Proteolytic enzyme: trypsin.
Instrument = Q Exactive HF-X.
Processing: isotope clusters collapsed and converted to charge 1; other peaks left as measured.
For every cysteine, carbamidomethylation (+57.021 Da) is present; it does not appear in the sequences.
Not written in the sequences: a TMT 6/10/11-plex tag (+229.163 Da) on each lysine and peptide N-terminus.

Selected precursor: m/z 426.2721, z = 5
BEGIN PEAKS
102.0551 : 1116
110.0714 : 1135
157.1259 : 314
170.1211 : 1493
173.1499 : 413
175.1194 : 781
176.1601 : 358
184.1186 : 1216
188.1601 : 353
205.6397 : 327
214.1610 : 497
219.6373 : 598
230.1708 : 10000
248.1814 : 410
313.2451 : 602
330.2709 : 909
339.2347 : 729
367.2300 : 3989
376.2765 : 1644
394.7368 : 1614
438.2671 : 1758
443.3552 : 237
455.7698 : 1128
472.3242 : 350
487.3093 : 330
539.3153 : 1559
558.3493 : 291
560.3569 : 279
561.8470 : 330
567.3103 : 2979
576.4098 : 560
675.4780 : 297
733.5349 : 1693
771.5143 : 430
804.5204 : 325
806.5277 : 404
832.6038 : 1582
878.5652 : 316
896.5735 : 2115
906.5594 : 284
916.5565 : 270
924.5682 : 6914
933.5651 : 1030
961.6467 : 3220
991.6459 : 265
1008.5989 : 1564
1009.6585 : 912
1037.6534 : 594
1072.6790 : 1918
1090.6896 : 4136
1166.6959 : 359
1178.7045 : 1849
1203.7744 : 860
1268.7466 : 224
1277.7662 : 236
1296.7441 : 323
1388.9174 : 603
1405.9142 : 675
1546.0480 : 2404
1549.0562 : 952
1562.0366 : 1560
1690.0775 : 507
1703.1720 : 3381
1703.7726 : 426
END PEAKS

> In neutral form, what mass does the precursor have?
Mass (neutral) 2126.324 Da, computed as (m/z − 1.00728) × 5.

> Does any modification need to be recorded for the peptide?
None.

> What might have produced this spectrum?
HAEKIEEVKK
Probability correct: 99%

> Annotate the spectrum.
| m/z | ion |
|---|---|
| 102.06 | imm(E) |
| 110.07 | imm(H) |
| 184.12 | b1++ |
| 219.64 | b2++ |
| 230.17 | intact tag |
| 339.23 | a1+ |
| 367.23 | b1+ |
| 376.28 | y1+ |
| 438.27 | b2+ |
| 472.32 | y4-H2O++ |
| 487.31 | internal EK |
| 539.32 | a3+ |
| 558.35 | internal AEK |
| 567.31 | b3+ |
| 733.53 | y2+ |
| 832.60 | y3+ |
| 896.57 | a4+ |
| 906.56 | b4-H2O+ |
| 924.57 | b4+ |
| 961.65 | y4+ |
| 1009.66 | a5+ |
| 1037.65 | b5+ |
| 1072.68 | y5-H2O+ |
| 1090.69 | y5+ |
| 1166.70 | b6+ |
| 1203.77 | y6+ |
| 1690.08 | y8+ |

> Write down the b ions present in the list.
b1, b2, b3, b4, b5 and b6.